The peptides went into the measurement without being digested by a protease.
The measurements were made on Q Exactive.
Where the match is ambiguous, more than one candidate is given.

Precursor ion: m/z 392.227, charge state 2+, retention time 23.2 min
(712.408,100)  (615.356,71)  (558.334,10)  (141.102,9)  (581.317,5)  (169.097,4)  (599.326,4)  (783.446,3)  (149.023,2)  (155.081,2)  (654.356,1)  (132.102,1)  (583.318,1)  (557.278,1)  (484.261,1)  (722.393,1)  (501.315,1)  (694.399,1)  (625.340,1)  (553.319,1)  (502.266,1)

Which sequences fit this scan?
APGGGGVRL [99%]

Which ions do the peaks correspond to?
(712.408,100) [y8]  (615.356,71) [y7]  (558.334,10) [y6]  (141.102,9) [a2]  (581.317,5) [none]  (169.097,4) [b2]  (599.326,4) [none]  (783.446,3) [parent]  (149.023,2) [none]  (155.081,2) [int PG]  (654.356,1) [none]  (132.102,1) [y1]  (583.318,1) [none]  (557.278,1) [none]  (484.261,1) [none]  (722.393,1) [none]  (501.315,1) [y5]  (694.399,1) [none]  (625.340,1) [none]  (553.319,1) [none]  (502.266,1) [none]

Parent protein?
EH domain-binding protein 1-like protein 1 (EHBP1L1, Q8N3D4), residues 1245 to 1253.

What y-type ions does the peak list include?
y1, y5, y6, y7 and y8.